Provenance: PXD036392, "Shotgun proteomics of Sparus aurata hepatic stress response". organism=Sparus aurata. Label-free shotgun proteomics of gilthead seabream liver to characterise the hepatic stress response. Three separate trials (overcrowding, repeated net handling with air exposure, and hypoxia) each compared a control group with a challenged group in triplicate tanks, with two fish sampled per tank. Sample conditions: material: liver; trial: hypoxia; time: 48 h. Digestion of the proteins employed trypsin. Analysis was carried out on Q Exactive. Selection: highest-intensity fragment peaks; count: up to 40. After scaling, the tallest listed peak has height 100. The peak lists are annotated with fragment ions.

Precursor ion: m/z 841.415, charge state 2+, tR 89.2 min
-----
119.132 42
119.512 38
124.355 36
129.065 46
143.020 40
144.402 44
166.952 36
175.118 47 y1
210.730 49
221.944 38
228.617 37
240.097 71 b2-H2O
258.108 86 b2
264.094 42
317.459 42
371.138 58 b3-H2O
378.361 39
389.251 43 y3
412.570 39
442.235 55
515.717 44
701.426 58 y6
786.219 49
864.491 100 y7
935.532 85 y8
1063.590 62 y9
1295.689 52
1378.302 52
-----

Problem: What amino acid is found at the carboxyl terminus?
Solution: The residue is arginine (R).

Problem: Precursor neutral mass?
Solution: 1680.815 Da = 2 × (m/z − 1.00728).

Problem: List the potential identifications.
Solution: EQMTEQAYVNVLTR
Posterior probability: 99%

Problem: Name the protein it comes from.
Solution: Fatty acid synthase (FASN, A0A671VIP6), residues 1536 to 1549.

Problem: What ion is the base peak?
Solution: The annotation at m/z 864.491 is y7, which stands for the last 7 residues (YVNVLTR), charge 1+.

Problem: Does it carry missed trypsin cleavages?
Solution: Missed sites: 0.